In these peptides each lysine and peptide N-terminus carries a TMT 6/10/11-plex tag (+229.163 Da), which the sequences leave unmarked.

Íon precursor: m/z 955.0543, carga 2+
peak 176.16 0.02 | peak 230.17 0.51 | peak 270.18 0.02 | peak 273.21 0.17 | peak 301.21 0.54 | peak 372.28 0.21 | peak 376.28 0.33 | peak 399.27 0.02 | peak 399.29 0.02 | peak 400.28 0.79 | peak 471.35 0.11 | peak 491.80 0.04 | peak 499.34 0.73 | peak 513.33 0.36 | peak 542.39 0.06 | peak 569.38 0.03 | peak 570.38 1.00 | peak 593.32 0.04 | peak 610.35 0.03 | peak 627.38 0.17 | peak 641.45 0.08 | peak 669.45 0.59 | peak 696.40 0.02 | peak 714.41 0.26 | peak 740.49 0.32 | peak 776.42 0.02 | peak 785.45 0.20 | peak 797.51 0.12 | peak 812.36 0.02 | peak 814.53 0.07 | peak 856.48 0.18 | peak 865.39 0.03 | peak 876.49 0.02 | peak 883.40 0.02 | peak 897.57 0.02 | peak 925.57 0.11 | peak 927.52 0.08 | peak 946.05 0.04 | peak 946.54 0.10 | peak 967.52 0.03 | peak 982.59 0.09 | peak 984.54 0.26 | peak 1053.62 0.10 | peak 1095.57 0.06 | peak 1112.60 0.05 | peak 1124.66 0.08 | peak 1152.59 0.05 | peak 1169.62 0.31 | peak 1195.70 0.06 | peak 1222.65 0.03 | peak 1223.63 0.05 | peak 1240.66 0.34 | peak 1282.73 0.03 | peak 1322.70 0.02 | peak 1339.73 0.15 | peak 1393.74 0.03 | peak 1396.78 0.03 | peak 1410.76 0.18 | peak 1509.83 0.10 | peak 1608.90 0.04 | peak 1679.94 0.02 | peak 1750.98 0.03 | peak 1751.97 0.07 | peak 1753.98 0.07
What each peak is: 376.28 is y1 +K, 513.33 is y2 +H, 627.38 is y3 +N, 714.41 is y4 +S, 785.45 is y5 +A, 856.48 is y6 +A, 927.52 is y7 +A, 984.54 is y8 +G, 1112.60 is y9 +Q, 1169.62 is y10 +G, 1240.66 is y11 +A, 1339.73 is y12 +V, 1410.76 is y13 +A, 1509.83 is y14 +V, 1608.90 is y15 +V, 301.21 is b1 +A, 400.28 is b2 +V, 499.34 is b3 +V, 570.38 is b4 +A, 669.45 is b5 +V, 740.49 is b6 +A, 797.51 is b7 +G, 925.57 is b8 +Q, 982.59 is b9 +G, 1053.62 is b10 +A, 1124.66 is b11 +A, 1195.70 is b12 +A, 1282.73 is b13 +S, 1396.78 is b14 +N, 610.35 is y3-NH3, 696.40 is y4-H2O, 967.52 is y8-NH3, 1095.57 is y9-NH3, 1152.59 is y10-NH3, 1222.65 is y11-H2O, 1223.63 is y11-NH3, 1322.70 is y12-NH3, 1393.74 is y13-NH3, 273.21 is a1, 372.28 is a2, 471.35 is a3, 542.39 is a4, 641.45 is a5, 897.57 is a8, 946.05 is prec-H2O 2+, 946.54 is prec-NH3 2+, 270.18 is int(VVA), 230.17 is whole tag
Best match: AVVAVAGQGAAASNHK - 99%
Formula: C77[13C]8H143N23[15N]2O24
Mass error: -0.3 ppm
Matched intensity: 94%
Bond coverage: 15 of 15
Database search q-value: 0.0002
Residues whose order the peaks leave open: none

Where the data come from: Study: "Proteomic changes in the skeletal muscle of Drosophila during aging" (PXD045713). The sample was prepared from Drosophila melanogaster. Sample details: run type: fraction series; strain: w1118; material: thorax (skeletal muscle), male; mixed conditions: age 1 week and 8 weeks; fraction: 1. Digested with trypsin. MS/MS on Orbitrap Fusion, fragmentation by HCD.